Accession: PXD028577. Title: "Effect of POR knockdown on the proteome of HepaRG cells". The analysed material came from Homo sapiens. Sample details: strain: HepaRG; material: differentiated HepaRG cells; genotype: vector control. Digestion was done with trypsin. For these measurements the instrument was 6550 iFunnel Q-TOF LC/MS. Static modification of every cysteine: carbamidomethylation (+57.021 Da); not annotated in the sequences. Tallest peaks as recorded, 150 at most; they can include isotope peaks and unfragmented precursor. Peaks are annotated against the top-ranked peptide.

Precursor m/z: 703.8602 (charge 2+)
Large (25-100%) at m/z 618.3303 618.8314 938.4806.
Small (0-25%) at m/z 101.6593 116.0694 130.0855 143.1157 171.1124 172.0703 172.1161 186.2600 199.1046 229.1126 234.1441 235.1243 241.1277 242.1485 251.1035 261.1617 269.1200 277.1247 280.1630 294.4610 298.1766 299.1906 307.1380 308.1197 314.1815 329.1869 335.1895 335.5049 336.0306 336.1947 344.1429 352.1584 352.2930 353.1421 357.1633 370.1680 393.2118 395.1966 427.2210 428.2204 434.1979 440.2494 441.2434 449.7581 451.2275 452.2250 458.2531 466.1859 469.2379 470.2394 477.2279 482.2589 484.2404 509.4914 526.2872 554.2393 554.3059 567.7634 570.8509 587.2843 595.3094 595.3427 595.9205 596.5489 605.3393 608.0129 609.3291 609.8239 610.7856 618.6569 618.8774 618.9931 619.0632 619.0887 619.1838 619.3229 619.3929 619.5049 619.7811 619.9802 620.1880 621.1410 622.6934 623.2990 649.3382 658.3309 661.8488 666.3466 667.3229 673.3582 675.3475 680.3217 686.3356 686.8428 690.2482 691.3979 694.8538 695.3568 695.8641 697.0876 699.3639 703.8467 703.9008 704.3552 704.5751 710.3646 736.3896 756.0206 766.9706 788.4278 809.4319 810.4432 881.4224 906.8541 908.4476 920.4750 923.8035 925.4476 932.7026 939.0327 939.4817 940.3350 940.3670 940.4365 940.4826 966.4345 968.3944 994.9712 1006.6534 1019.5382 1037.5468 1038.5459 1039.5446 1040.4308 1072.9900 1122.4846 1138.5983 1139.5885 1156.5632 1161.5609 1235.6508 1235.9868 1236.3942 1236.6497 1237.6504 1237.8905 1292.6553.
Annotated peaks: 130.0855 y1-17, 171.1124 internal PT-28, 172.0703 b2, 199.1046 internal PT, 234.1441 y2, 241.1277 a3, 269.1200 b3, 280.1630 internal PTV-18, 298.1766 internal PTV, 335.1895 y3, 336.1947 y3 iso1, 344.1429 internal EVD, 352.1584 b4-18, 353.1421 b4-17, 370.1680 b4, 441.2434 a5, 451.2275 b5-18, 469.2379 b5, 470.2394 b5 iso1, 477.2279 internal DLFT, 482.2589 y4, 526.2872 internal PTVEV, 595.3427 y5, 609.3291 y11-18^2+, 609.8239 y11-17^2+, 618.3303 y11^2+, 618.8314 y11^2+ iso1, 666.3466 y12-18^2+, 675.3475 y12^2+, 680.3217 b7-17, 694.8538 precursor-18^2+, 695.3568 precursor-17^2+, 695.8641 precursor-17^2+ iso1, 710.3646 y6, 809.4319 y7, 908.4476 b9-17, 920.4750 y8-18, 925.4476 b9, 938.4806 y8, 939.4817 y8 iso1, 1019.5382 y9-18, 1037.5468 y9, 1038.5459 y9 iso1, 1039.5446 y9 iso2, 1138.5983 y10, 1156.5632 b11-17, 1235.6508 y11, 1236.6497 y11 iso1, 1237.6504 y11 iso2
Assignment: GNPTVEVDLFTSK - 99%
Mods: none; Mass error: -2.2 ppm; Backbone bonds with an ion: 11 of 12; From protein: Alpha-enolase (ENO1, P06733); Position in protein: 16-28; Organism: Homo sapiens